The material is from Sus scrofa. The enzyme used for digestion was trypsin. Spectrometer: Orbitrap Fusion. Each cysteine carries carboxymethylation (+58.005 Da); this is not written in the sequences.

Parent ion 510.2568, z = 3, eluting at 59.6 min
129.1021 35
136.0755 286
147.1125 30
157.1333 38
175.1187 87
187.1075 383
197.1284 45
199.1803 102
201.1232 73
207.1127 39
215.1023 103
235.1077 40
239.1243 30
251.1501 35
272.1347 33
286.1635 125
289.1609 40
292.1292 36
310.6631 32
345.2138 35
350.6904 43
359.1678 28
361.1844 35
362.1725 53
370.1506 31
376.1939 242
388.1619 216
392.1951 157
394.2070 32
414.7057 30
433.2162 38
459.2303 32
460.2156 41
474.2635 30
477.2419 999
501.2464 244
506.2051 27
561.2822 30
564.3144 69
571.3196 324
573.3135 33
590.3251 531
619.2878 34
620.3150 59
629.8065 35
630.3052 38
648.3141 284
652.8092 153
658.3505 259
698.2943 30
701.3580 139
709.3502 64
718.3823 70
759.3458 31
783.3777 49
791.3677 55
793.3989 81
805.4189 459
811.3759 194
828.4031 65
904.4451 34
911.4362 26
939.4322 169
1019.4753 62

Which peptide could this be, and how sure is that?
SYHIFYQITSNR (prob. 0.99)

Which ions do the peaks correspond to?
y(4) = 477.2419, y(5) = 590.3251, imm. Y = 136.0755, b(5) = 648.3141, b(4) = 501.2464, y(3) = 376.1939, b(3) = 388.1619, b(6) = 811.3759, b(7) = 939.4322, y(6)-NH3 = 701.3580, y(1) = 175.1187, y(6) = 718.3823, a(5) = 620.3150, a(6) = 783.3777, y(6)-H2O++ = 350.6904, y(4)-NH3 = 460.2156, y(2) = 289.1609, b(5)-H2O = 630.3052, int. YQ = 292.1292, int. HI = 251.1501, y(2)-NH3 = 272.1347, y(4)-H2O = 459.2303, b(3)-H2O = 370.1506, y(4)++ = 239.1243, int. YHIF = 561.2822, y(3)-NH3 = 359.1678, a(7) = 911.4362